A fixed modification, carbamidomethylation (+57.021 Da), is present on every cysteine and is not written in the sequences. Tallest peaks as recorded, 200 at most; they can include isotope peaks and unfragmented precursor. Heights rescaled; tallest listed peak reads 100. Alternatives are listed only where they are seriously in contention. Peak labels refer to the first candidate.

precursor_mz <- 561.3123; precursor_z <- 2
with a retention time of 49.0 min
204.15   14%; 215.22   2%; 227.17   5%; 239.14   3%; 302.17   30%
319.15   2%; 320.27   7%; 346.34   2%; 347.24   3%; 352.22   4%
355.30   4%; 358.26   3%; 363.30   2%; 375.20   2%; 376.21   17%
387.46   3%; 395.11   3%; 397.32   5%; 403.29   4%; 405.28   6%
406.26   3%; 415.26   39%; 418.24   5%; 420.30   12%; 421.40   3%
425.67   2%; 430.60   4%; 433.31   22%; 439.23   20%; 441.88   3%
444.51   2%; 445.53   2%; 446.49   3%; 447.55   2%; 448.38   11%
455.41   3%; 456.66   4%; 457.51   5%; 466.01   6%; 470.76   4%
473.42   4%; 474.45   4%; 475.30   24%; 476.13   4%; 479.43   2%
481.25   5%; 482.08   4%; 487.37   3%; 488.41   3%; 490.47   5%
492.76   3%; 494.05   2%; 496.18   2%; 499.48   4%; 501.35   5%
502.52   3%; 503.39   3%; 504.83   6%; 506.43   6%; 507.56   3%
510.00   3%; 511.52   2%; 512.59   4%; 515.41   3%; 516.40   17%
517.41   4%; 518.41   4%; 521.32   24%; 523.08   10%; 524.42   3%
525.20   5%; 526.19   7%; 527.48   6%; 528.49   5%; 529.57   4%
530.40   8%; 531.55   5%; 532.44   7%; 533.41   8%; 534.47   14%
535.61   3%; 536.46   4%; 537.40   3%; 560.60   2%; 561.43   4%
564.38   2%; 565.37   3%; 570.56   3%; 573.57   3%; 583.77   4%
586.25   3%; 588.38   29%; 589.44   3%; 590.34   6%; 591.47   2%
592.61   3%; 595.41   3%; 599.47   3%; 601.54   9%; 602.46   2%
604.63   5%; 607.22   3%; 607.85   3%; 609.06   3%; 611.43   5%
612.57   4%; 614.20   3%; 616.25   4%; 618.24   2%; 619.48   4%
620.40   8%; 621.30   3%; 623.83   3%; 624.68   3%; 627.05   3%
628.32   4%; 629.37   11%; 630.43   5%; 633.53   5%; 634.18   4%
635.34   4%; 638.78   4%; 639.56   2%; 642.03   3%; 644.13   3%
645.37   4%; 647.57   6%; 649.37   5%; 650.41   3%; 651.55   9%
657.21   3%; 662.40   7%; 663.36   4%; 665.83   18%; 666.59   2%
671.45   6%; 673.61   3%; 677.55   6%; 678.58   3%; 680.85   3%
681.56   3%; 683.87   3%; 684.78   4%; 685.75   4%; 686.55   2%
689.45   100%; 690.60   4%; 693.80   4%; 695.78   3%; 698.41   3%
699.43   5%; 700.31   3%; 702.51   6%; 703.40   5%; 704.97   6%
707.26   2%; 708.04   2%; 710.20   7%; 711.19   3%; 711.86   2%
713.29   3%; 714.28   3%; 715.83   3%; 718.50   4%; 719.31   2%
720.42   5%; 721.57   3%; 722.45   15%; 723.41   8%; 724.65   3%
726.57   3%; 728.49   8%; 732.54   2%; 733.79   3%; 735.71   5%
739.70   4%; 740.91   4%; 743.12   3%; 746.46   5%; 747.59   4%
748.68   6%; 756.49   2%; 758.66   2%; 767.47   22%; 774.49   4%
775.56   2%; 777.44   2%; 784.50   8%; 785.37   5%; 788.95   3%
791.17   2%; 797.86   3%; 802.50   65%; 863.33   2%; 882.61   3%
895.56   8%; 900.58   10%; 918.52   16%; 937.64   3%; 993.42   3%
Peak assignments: y2 (204.15), y4 (376.21), y5 (475.30), y6 (588.38), y7 (689.45), y8 (802.50), b3 (433.31), b4 (534.47), b6 (746.46), b8 (918.52), b2-18 (302.17), b3-18 (415.26), b4-18 (516.40), b5-18 (629.37), b6-18 (728.49), b8-18 (900.58), a3 (405.28), y5+i (476.13), b4+i (535.61), y6+i (589.44), y7+i (690.60)
Interpretation: YK[+27.9949]LTIVGDGK [55%]; alternatively [+27.9949]-YKLTIVGDGK [35%]

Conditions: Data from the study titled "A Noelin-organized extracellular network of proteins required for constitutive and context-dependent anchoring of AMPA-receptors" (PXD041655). Organisms in this study: Mus musculus and Rattus norvegicus. Conditions of this sample: method: Orbitrap Elite, nanoLC-MS/MS, CID top-10, positive; genotype: Noelin-1/2/3 triple knockout; treatment: affinity purification with anti-GluA1-4 antibody mix. Digestion protease: trypsin. Precursors were fragmented using CID. Fragments were measured at unit resolution, so match them within 0.5 m/z.